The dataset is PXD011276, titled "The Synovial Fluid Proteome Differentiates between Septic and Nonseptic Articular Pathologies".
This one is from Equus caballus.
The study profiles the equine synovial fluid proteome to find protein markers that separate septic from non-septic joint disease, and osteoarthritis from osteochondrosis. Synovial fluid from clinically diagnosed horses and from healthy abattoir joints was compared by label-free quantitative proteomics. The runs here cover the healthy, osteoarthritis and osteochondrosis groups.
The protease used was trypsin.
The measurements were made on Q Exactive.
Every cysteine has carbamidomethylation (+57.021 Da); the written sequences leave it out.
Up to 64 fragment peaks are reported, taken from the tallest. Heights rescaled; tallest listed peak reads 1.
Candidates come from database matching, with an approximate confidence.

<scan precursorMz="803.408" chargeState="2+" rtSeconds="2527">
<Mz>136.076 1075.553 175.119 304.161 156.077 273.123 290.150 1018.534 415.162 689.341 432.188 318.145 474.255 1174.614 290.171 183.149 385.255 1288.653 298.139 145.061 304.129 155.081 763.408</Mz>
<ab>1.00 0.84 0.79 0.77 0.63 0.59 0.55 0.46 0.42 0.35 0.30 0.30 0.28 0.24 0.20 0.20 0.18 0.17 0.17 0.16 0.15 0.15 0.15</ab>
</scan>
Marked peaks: 175.119 y1 +R | 385.255 y3 +PL | 763.408 y6 +SQY | 1018.534 y9 +PSA | 1075.553 y10 +G | 1174.614 y11 +V | 1288.653 y12 +N | 155.081 b1 +[Delta:H(2)C(2)]-Q | 318.145 b2 +Y | 432.188 b3 +N | 415.162 b3-NH3 | 290.150 a2 | 136.076 imm. Y
ID: [Delta:H(2)C(2)]-QYNVGPSASQYPLR
ID confidence: leaning, 80%